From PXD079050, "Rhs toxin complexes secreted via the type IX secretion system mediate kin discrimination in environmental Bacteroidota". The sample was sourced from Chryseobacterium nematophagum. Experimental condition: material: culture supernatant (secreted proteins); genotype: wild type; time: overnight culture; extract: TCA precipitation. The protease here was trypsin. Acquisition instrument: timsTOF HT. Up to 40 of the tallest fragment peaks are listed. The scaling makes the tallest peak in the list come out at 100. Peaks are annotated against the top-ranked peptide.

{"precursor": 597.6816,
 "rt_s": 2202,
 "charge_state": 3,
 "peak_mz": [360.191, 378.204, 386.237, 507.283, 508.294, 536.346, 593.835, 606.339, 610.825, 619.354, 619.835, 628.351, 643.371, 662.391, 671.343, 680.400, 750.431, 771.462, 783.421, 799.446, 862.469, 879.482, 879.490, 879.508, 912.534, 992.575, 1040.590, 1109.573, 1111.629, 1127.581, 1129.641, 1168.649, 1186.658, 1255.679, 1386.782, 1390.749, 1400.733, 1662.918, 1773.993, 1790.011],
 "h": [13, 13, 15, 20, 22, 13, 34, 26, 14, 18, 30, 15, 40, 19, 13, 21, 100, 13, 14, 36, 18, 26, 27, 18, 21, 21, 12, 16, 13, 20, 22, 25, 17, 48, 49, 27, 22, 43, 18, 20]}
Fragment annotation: 536.35 (y(4)), 680.40 (y(6) +GS), 879.49 (y(8) +QA), 992.58 (y(9) +L), 1129.64 (y(10) +H), 1186.66 (y(11) +G), 593.84 (y(11)(2+)), 643.37 (y(12)(2+) +V), 1386.78 (y(13) +T), 750.43 (y(14)(2+) +I), 1662.92 (y(15) +Y), 662.39 (b(6)), 799.45 (b(7) +H), 912.53 (b(8) +L), 1040.59 (b(9) +Q), 1111.63 (b(10) +A), 1168.65 (b(11) +G), 1255.68 (b(12) +S), 628.35 (b(12)(2+)), 606.34 (y(5)-NH3), 862.47 (y(8)-NH3), 619.84 (b(12)-NH3(2+)), 1400.73 (b(13)-H2O), 360.19 (internal YIT-H2O), 378.20 (internal YIT)
Peptide call: KYITVGHLQAGSYLLK
Reliability: 0.99
Modifications: none; Theoretical neutral mass: 1790.0091 Da; Precursor mass error: +7.8 ppm; Bond coverage: 12 of 15; Taxon: Chryseobacterium nematophagum; Order taken from the database: Y13-K16